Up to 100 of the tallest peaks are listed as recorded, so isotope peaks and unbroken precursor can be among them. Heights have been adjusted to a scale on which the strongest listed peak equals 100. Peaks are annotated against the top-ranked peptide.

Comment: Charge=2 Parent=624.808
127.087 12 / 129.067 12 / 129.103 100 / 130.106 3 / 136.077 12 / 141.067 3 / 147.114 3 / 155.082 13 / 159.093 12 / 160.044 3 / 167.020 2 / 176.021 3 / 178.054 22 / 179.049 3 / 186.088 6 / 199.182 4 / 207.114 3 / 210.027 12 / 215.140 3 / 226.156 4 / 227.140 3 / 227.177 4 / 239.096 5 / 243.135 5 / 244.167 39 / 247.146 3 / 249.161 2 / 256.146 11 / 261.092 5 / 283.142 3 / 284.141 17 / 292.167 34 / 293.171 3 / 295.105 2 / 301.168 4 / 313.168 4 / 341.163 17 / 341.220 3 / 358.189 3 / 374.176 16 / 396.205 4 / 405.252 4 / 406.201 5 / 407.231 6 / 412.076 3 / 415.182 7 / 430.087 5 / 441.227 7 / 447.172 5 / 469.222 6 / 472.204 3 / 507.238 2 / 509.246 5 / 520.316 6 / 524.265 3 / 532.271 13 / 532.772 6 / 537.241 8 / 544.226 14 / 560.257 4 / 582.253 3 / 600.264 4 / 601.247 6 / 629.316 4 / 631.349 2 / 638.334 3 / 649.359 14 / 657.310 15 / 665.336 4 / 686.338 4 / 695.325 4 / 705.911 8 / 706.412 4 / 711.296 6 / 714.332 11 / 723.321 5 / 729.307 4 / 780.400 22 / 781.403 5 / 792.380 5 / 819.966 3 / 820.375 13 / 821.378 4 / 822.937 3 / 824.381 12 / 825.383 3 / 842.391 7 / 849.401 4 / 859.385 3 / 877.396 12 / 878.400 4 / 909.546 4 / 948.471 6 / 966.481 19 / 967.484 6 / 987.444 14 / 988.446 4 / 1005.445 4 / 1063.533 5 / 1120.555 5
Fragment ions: {"244.167": "y(2)", "407.231": "y(3)", "520.316": "y(4)", "649.359": "y(5)", "780.400": "y(6)", "966.481": "y(7)", "1063.533": "y(8)", "532.271": "y(8)^2", "1120.555": "y(9)", "129.067": "b(2)", "186.088": "b(3)", "283.142": "b(4)", "469.222": "b(5)", "600.264": "b(6)", "729.307": "b(7)", "842.391": "b(8)", "226.156": "y(2)-H2O", "227.140": "y(2)-NH3", "631.349": "y(5)-H2O", "948.471": "y(7)-H2O", "582.253": "b(6)-H2O", "711.296": "b(7)-H2O", "824.381": "b(8)-H2O", "987.444": "b(9)-H2O", "441.227": "a(5)", "341.163": "internal-GPW", "374.176": "internal-MEL", "405.252": "internal-LYK", "406.201": "internal-ELY", "415.182": "internal-PWM", "447.172": "internal-WME", "472.204": "internal-GPWM", "537.241": "internal-MELY", "544.226": "internal-PWME", "560.257": "internal-WMEL", "657.310": "internal-PWMEL", "820.375": "internal-PWMELY", "136.077": "immonium Y", "159.093": "immonium W", "532.772": "y(8)^2 M+1", "781.403": "y(6) M+1", "821.378": "internal-PWMELY M+1", "825.383": "b(8)-H2O M+1", "967.484": "y(7) M+1", "988.446": "b(9)-H2O M+1"}
Sequences that fit:
1. GAGPWMELYKP (prob. 99%)
Mods: none
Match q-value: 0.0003
Source protein: Putative hydroxylamine oxidoreductase hao (hao, Q1Q5N7)
Protein positions: 68-78
Organism: Kuenenia stuttgartiensis
Measured neutral mass: 1247.601 Da
Order not shown by the fragments: G1-A2, K10-P11

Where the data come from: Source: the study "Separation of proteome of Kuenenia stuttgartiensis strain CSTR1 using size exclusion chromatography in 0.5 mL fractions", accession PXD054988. The biological source of the sample is Candidatus Kuenenia stuttgartensis. Recorded for this sample: run type: fraction series; strain: CSTR1; material: cell extract; extract: size exclusion fraction F3 (0.5 mL); fraction: F3. The proteins were cleaved with trypsin. Instrument: Orbitrap Fusion (fragmentation by HCD).